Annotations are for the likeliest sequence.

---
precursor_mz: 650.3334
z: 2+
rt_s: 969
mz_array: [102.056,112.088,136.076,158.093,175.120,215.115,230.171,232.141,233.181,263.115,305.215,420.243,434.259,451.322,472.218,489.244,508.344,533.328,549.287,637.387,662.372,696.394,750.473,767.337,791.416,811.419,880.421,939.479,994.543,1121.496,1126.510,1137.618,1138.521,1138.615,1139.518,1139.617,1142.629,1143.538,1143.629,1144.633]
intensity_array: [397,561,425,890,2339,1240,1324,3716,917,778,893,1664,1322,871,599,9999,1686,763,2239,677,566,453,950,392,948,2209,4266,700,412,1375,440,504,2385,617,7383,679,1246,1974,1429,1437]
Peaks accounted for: y1+ +R at 175.12, y2+ +G at 232.14, y5+ +AGE at 489.24, y7+ +YD at 767.34, y8+ +L at 880.42, b1+ +[+304.2071]-D at 420.24, b2+ +L at 533.33, b3+ +Y at 696.39, b4+ +D at 811.42, b6+ +AG at 939.48, y1-NH3+ at 158.09, y2-NH3+ at 215.12, y5-NH3+ at 472.22, immonium E at 102.06, immonium R-NH3 at 112.09, immonium Y at 136.08, tag ion at 305.22
Proposed sequence: [+304.2071]-DLYDAGEGR (99%)
Molecular formula: C49[13C]7H87N13[15N]2O20
Monoisotopic mass: 1298.6427 Da
Error: +7.3 ppm
Backbone bonds with an ion: 7 of 8
Protein: Annexin A13 (Anxa13, Q99JG3)
Protein positions: 178-186
Taxon: Mus musculus

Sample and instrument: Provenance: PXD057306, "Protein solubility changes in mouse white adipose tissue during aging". This sample is of Mus musculus origin. The protease here was trypsin. Peptides were fragmented with HCD and the spectra were recorded on Q Exactive HF.